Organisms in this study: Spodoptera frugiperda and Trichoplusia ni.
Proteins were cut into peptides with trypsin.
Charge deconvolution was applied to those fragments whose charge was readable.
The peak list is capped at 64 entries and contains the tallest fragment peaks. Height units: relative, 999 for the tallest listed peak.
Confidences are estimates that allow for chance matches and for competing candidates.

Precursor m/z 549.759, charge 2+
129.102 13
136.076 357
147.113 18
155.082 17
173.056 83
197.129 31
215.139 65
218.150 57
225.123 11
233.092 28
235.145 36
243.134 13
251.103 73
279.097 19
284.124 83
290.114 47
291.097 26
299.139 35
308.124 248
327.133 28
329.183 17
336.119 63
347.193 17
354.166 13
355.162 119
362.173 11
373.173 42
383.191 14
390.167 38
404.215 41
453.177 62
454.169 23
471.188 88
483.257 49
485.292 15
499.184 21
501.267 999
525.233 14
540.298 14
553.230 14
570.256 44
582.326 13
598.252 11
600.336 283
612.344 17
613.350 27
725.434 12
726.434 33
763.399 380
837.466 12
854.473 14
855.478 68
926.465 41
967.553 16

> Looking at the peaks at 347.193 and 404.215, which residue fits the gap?
For a gap of 57.022, the match is glycine (G), with residue mass 57.021.

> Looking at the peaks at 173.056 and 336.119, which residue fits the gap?
The spacing comes out at 163.063. That corresponds to tyrosine (Y), residue mass 163.063.

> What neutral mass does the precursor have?
Applying (m/z − 1.00728) × 2 yields 1097.503 Da.

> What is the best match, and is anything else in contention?
* GN[+0.9840]YYVPGEAK (0.98)

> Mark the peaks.
y1 at 147.113; y2 at 218.150; y3 at 347.193; y4 at 404.215; y5 at 501.267; y6 at 600.336; y7 at 763.399; y8 at 926.465; b2 at 173.056; b3 at 336.119; b4 at 499.184; b5 at 598.252; y1-H2O at 129.102; y3-H2O at 329.183; y5-H2O at 483.257; y6-H2O at 582.326; a3 at 308.124; a4 at 471.188; a5 at 570.256; int PG at 155.082; int VP at 197.129; int N[+0.9840]Y-CO at 251.103; int N[+0.9840]Y at 279.097; int PGE at 284.124; int YY-CO at 299.139; int YY at 327.133; int PGEA at 355.162; int VPGE at 383.191; imm(Y) at 136.076